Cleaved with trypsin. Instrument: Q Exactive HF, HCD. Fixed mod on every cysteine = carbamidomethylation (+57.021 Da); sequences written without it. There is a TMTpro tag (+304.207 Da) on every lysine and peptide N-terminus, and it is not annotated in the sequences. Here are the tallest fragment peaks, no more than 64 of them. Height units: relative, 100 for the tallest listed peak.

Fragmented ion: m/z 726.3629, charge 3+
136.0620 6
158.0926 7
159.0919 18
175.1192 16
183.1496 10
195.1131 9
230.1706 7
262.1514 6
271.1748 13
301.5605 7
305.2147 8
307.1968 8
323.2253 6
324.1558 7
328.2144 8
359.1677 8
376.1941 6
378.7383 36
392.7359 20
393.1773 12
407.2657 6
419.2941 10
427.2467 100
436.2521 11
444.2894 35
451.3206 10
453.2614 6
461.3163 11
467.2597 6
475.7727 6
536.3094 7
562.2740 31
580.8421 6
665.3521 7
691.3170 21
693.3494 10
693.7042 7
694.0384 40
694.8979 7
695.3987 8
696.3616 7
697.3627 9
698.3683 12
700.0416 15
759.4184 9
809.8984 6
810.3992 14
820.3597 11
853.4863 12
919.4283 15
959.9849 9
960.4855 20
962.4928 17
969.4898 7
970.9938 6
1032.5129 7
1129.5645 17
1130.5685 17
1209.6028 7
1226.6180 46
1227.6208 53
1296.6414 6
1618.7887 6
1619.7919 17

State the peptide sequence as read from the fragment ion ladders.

The precursor has m/z 726.3629 and charge 3+, which gives a neutral mass of 2176.067 Da.

y series, C-terminal end first, starting from the mass of water plus a proton (19.018):
y1 175.1192: +156.1014 = R
y2 262.1514: +87.0322 = S
y3 376.1941: +114.0427 = N
y4 562.2740: +186.0799 = W
y5 691.3170: +129.0430 = E
y6 820.3597: +129.0427 = E
y7 919.4283: +99.0686 = V
y8 1032.5129: +113.0846 = L/I
y9 1129.5645: +97.0516 = P
y10 1226.6180: +97.0535 = P
Step from the last y ion to MH+: 950.46 = an unread stretch

These singly charged ions give only part of the sequence: <950.46>PPLVEEWNSR. L is written for L/I.

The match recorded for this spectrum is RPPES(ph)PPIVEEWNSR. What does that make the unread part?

950.46: (tmtpro)-RPPES(ph), 950.455 by calculation
The whole peptide comes to 2176.064 Da, against 2176.067 measured.

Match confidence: 99%
Peak assignments:
158.0926  y(1)-NH3
159.0919  Imm-W
175.1192  y(1)
195.1131  internal PP
262.1514  y(2)
271.1748  b(2)-NH3++
305.2147  tag ion
324.1558  internal PPE
328.2144  b(3)++
359.1677  y(3)-NH3
376.1941  y(3)
392.7359  b(4)++
407.2657  internal PPIV
427.2467  b(5)-H3PO4++
461.3163  b(1)
475.7727  b(6)-H3PO4++
536.3094  internal PPIVE
562.2740  y(4)
580.8421  b(8)-H3PO4++
665.3521  internal PPIVEE
691.3170  y(5)
693.7042  precursor-H3PO4+++
694.8979  b(10)-H3PO4++
695.3987  b(10)-H3PO4++ iso1
759.4184  b(11)-H3PO4++
809.8984  y(14)-H3PO4++
820.3597  y(6)
853.4863  b(5)-H3PO4
919.4283  y(7)
1032.5129  y(8)
1129.5645  y(9)
1130.5685  y(9) iso1
1226.6180  y(10)
1227.6208  y(10) iso1
1618.7887  y(14)-H3PO4